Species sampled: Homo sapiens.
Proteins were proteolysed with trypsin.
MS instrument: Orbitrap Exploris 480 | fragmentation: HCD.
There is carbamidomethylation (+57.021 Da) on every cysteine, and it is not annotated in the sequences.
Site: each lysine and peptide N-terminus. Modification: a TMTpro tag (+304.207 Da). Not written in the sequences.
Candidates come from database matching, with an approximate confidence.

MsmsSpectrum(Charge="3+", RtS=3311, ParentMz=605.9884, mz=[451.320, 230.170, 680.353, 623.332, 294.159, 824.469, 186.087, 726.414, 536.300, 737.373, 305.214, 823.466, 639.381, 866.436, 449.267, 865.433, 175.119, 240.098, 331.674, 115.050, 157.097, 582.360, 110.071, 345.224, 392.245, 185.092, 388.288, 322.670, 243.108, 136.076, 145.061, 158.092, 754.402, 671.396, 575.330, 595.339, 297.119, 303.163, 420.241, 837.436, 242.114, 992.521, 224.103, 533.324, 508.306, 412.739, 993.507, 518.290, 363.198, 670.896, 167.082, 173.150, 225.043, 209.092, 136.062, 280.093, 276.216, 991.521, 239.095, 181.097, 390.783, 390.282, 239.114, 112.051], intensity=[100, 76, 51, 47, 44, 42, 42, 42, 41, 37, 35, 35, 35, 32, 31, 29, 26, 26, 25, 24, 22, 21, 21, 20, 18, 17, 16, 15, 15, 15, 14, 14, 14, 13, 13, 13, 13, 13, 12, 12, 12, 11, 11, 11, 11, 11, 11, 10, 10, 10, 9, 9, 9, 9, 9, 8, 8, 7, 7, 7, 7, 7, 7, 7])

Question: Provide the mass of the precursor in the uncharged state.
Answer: 1814.943 Da, obtained as 3 × (m/z − 1.00728).

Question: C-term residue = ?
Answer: K, that is, lysine.

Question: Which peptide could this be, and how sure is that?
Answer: SGSSGGQQPSGMK - 0.99

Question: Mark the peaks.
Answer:
| m/z | ion |
|---|---|
| 224.10 | internal-PSG-H2O |
| 242.11 | internal-PSG |
| 243.11 | internal-GGQ |
| 305.21 | intact tag |
| 392.25 | b1+ |
| 449.27 | b2+ |
| 451.32 | y1+ |
| 508.31 | a3+ |
| 518.29 | b3-H2O+ |
| 536.30 | b3+ |
| 582.36 | y2+ |
| 595.34 | a4+ |
| 623.33 | b4+ |
| 639.38 | y3+ |
| 680.35 | b5+ |
| 726.41 | y4+ |
| 737.37 | b6+ |
| 823.47 | y5+ |
| 837.44 | a7+ |
| 865.43 | b7+ |
| 866.44 | b7+ M+1 |

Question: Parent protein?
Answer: MICOS complex subunit MIC25 (CHCHD6, Q9BRQ6), residues 72 to 84.

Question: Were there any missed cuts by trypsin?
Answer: No, none.